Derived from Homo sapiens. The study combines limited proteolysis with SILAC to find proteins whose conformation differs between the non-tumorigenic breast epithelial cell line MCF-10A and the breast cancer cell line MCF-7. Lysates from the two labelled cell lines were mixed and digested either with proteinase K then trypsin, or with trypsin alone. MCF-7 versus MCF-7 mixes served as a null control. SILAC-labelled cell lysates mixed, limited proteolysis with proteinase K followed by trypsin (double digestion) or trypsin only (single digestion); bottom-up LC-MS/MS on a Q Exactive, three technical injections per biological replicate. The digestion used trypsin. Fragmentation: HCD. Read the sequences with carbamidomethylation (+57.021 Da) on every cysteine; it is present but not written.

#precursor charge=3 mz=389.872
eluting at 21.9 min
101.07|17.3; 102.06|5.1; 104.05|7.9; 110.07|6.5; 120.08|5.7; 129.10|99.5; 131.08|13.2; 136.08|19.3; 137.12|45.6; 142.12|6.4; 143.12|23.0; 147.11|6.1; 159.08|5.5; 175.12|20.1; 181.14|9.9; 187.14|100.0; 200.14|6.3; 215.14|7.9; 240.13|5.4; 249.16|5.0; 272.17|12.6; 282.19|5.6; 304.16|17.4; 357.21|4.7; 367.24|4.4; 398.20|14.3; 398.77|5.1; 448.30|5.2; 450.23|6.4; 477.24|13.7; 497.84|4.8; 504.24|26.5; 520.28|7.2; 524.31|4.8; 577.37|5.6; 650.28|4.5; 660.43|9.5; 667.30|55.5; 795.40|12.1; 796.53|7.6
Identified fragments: immonium E (102.06) | internal-SA-CO (131.08) | immonium Y (136.08) | internal-SA (159.08) | y1 (175.12) | a2 (187.14) | internal-AK (200.14) | b2 (215.14) | y2 (304.16) | y6²⁺ (398.20) | internal-SAKY (450.23) | y8²⁺ (477.24) | y4 (504.24) | y5-NH3 (650.28) | y5 (667.30) | y6 (795.40)
Hits:
  TISAKYAEER [confident]
Formula: C50H82N14O18 | Cleavages seen: 6 of 9 | Protein: Myosin-9 (MYH9, P35579)